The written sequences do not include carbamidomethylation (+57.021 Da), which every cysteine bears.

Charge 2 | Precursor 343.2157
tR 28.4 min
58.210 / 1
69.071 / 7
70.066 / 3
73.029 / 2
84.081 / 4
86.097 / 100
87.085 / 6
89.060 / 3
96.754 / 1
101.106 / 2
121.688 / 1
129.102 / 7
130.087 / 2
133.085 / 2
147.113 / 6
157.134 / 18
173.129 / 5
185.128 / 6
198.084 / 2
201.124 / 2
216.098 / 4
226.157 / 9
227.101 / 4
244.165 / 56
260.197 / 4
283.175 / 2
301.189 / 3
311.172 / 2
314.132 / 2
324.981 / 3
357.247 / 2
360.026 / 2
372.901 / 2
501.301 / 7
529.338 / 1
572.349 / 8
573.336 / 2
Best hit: IAGSLPK
Confidence in the match: 0.98
Mods: none; Formula: C31H56N8O9; Monoisotopic mass: 684.4170 Da; Intensity explained: 83%; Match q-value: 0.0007; Source protein: DEAD-box ATP-dependent RNA helicase CshB (cshB, A0A0H2UPE7); Protein positions: 170-176; Observed mass: 684.417 Da; Order taken from the database: G3-S4
Peaks accounted for:
70.066 P immonium
84.081 K-17 immonium
86.097 L/I immonium
101.106 K immonium
129.102 y1-18
130.087 y1-17
147.113 y1
157.134 a2
173.129 SL-28 internal
185.128 b2
201.124 SL internal
216.098 AGS internal
226.157 y2-18
244.165 y2
311.172 b4-18
357.247 y3
501.301 y5
572.349 y6

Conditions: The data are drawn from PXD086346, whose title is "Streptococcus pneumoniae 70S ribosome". Source species: Streptococcus pneumoniae TIGR4. Sample conditions: strain: TIGR4; material: purified 70S ribosome; extract: in-gel trypsin digest, three gel slices. The digestion used trypsin. The mass spectrometer was Q Exactive HF.